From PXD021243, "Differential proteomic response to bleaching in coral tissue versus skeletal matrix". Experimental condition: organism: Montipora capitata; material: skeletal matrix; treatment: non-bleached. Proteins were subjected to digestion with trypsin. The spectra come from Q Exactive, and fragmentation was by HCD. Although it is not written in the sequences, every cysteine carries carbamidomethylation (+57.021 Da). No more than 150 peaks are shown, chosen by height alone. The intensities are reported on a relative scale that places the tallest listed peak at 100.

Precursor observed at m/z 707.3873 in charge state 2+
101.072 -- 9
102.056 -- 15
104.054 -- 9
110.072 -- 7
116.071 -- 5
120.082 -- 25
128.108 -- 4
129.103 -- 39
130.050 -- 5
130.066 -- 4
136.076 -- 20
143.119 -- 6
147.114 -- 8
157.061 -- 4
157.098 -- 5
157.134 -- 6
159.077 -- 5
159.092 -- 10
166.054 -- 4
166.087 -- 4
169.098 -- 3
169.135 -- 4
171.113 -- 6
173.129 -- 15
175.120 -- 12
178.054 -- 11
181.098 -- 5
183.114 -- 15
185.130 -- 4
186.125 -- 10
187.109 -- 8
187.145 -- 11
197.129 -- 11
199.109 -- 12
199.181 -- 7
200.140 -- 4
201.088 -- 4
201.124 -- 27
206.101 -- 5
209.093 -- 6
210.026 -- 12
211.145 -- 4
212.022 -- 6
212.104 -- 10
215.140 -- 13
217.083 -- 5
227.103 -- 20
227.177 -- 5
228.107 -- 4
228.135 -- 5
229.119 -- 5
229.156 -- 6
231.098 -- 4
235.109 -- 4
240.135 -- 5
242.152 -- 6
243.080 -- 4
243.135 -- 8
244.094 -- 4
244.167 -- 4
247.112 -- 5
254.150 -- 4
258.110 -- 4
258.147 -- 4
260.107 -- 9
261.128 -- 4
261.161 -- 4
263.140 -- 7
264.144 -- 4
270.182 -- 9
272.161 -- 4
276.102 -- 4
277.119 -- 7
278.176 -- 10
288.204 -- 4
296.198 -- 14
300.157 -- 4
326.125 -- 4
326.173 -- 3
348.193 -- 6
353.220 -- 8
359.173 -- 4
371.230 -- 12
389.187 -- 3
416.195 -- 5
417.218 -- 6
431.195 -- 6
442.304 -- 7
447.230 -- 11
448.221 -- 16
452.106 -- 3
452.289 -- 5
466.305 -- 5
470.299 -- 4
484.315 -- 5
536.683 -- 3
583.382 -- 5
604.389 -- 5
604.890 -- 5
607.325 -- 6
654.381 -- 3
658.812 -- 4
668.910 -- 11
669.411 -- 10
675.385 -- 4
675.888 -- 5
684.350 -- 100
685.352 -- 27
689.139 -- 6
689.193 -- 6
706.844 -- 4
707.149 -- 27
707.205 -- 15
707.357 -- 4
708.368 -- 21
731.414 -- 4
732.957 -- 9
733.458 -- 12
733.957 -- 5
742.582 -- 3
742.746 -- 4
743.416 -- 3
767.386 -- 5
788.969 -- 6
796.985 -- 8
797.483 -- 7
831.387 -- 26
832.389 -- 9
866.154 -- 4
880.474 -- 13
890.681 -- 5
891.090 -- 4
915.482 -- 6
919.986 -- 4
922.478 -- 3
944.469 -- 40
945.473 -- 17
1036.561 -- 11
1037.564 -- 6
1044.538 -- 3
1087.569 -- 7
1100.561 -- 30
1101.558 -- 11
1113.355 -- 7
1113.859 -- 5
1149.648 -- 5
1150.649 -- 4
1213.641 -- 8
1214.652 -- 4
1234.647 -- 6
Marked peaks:
  175.120 y1
  684.350 y5
  831.387 y6
  416.195 y6^2+
  944.469 y7
  1100.561 y9
  1213.641 y10
  607.325 y10^2+
  201.124 b2
  371.230 b4
  470.299 b5
  583.382 b6
  767.386 y6-CH4SO
  880.474 y7-CH4SO
  1036.561 y9-CH4SO
  1149.648 y10-CH4SO
  183.114 b2-H2O
  296.198 b3-H2O
  353.220 b4-H2O
  452.289 b5-H2O
  173.129 a2
  442.304 a5
  675.385 prec-CH4SO^2+
  254.150 internal TLG-H2O
  270.182 internal LGV
  272.161 internal TLG
  417.218 internal GVLM(ox)
  102.056 immonium E
  104.054 immonium M
  159.092 immonium W
  675.888 prec-CH4SO^2+ 13C
  685.352 y5 13C
  832.389 y6 13C
  945.473 y7 13C
  1037.564 y9-CH4SO 13C
  1101.558 y9 13C
  1150.649 y10-CH4SO 13C
  1214.652 y10 13C
Peptide call: VTLGVLM(ox)PPWER
Est. probability: 0.99
Runners-up: none
Precursor error: +8.1 ppm
Cleavages seen: 7 of 11
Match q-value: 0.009
Observed mass: 1412.760 Da
Order not shown by the fragments: V1-T2, P8-E11